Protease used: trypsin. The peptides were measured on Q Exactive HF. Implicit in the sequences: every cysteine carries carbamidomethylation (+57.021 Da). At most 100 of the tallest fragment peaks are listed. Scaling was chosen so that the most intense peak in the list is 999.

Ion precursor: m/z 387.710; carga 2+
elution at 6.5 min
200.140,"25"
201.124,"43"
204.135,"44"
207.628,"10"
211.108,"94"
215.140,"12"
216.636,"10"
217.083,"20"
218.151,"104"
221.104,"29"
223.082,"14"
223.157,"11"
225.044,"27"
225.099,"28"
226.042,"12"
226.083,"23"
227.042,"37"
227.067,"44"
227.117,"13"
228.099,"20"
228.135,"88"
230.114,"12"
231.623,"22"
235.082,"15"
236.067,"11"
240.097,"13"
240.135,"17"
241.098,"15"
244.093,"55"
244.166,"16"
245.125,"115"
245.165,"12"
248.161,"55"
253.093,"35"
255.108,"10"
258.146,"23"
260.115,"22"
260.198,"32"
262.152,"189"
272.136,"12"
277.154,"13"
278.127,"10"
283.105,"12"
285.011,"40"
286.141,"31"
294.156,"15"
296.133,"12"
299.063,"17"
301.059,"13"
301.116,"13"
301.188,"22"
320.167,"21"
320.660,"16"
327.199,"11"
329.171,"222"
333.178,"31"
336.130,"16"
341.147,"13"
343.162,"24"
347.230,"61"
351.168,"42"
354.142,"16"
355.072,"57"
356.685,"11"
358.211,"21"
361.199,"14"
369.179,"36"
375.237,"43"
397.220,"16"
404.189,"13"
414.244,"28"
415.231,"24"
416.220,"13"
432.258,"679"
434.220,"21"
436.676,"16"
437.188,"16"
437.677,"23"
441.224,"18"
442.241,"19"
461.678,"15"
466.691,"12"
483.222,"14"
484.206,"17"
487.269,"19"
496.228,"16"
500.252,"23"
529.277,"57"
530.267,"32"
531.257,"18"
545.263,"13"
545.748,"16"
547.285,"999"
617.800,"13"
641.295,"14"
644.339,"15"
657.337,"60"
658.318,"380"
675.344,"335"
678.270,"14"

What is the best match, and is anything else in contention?
VQDGLSR
Conf.: 0.99

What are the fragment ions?
262.152 y2 +SR, 375.237 y3 +L, 432.258 y4 +G, 547.285 y5 +D, 675.344 y6 +Q, 228.135 b2 +VQ, 343.162 b3 +D, 245.125 y2-NH3, 358.211 y3-NH3, 414.244 y4-H2O, 415.231 y4-NH3, 207.628 y4-H2O^2+, 529.277 y5-H2O, 657.337 y6-H2O, 658.318 y6-NH3, 329.171 y6-H2O^2+, 211.108 b2-NH3, 200.140 a2, 201.124 int. LS, 240.135 int. GLS-H2O, 244.093 int. QD, 258.146 int. GLS, 286.141 int. DGL, 301.116 int. QDG

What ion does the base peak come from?
The annotation at m/z 547.285 is y5, which stands for the last 5 residues (DGLSR), charge 1+.

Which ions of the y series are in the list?
y2, y3, y4, y5 and y6.

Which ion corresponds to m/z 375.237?
The ion y3 gives the peak at m/z 375.237; it corresponds to the last 3 residues (LSR), charge 1+.